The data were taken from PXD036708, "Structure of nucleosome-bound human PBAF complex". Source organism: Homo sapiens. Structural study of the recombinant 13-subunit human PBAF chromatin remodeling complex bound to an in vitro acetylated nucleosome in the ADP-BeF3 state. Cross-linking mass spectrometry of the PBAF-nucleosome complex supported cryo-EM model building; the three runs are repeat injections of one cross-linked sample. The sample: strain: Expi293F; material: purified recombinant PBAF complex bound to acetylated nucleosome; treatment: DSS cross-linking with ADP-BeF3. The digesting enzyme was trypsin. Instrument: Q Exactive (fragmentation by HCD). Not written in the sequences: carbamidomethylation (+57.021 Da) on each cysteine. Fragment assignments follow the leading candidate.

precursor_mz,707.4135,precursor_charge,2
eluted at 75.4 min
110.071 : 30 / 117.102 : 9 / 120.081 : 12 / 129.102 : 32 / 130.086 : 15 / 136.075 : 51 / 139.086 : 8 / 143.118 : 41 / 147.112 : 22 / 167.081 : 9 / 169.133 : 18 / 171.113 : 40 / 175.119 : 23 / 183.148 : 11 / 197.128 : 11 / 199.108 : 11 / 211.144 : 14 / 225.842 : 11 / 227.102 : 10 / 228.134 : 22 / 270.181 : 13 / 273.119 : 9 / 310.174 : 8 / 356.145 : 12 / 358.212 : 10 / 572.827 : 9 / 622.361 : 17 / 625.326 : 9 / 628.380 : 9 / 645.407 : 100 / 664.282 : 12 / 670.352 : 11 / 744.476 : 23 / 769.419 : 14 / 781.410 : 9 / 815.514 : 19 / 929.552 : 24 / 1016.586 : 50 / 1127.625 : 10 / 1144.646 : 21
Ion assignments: 175.12 is y1 +R | 645.41 is y5 | 744.48 is y6 +V | 815.51 is y7 +A | 929.55 is y8 +N | 1016.59 is y9 +S | 1144.65 is y10 +Q | 572.83 is y10(2+) | 622.36 is y11(2+) +V | 171.11 is b2 +AV | 270.18 is b3 +V | 670.35 is b7 | 769.42 is b8 +V | 628.38 is y5-NH3 | 1127.63 is y10-NH3 | 143.12 is a2 | 169.13 is int(VP-CO) | 183.15 is int(PL-CO) | 197.13 is int(VP) | 211.14 is int(PL) | 228.13 is int(VQ) | 273.12 is int(SNA) | 358.21 is int(PLF) | 120.08 is Imm-F
Best match: AVVQSNAVPLFLR, probability 0.99
Molecular formula: C65H108N18O17; Theoretical neutral mass: 1412.8140 Da; Bonds covered: 8 of 12; Neutral mass: 1412.812 Da; Termini: one end was not made by the enzyme; Order not fixed by the main ion series: A1-V2, P9-L12